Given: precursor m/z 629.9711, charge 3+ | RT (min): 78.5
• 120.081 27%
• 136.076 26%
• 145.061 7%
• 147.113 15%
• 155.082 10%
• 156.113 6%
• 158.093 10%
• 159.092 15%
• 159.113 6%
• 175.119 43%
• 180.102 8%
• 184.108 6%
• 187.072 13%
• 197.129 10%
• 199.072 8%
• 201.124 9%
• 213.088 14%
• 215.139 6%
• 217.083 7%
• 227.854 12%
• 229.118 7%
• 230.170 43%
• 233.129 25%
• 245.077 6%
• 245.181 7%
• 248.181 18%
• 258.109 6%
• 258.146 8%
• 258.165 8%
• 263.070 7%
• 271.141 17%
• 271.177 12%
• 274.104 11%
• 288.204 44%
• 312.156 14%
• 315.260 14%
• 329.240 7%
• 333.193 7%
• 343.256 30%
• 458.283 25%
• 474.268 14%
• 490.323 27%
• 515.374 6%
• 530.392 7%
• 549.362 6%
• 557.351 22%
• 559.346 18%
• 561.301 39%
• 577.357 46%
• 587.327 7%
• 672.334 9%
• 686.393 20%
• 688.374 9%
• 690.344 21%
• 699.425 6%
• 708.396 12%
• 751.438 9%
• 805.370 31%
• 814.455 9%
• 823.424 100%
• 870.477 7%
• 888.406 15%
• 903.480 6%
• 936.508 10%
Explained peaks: imm F at 120.081, int SG at 145.061, y1-NH3 at 158.093, y1 at 175.119, int GE at 187.072, int ES-H2O at 199.072, int DL-CO at 201.124, int ES at 217.083, int DL at 229.118, cleaved tag at 230.170, int DE at 245.077, int M(ox)D at 263.070, y2-NH3 at 271.177, int ESG at 274.104, y2 at 288.204, a1 at 315.260, b1 at 343.256, y4 at 474.268, b2 at 490.323, a3 at 549.362, b3-H2O at 559.346, y5 at 561.301, b3 at 577.357, y6-H2O at 672.334, y6 at 690.344, b4 at 708.396, y7 at 805.370, b5 at 823.424, y8-CH4SO at 888.406, b6 at 936.508
Sequence: (tmt)-LFSMDLM(ox)DESGEIR, 99%
PTMs: a TMT 6/10/11-plex tag on the N-terminus and oxidation on M7
Chemical formula: C77[13C]4H131N18[15N]O28S2
Calculated mass: 1886.8957 Da
Matched intensity: 63%
Backbone bonds with an ion: 12 of 13
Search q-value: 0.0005
Species: Drosophila melanogaster
Measured neutral mass: 1886.891 Da
Order not fixed by the main ion series: G11-E12

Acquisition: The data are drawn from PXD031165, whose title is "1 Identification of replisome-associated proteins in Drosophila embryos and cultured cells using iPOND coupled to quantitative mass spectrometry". The sample comes from Drosophila melanogaster. Digest: trypsin. Fragment ions were generated by HCD.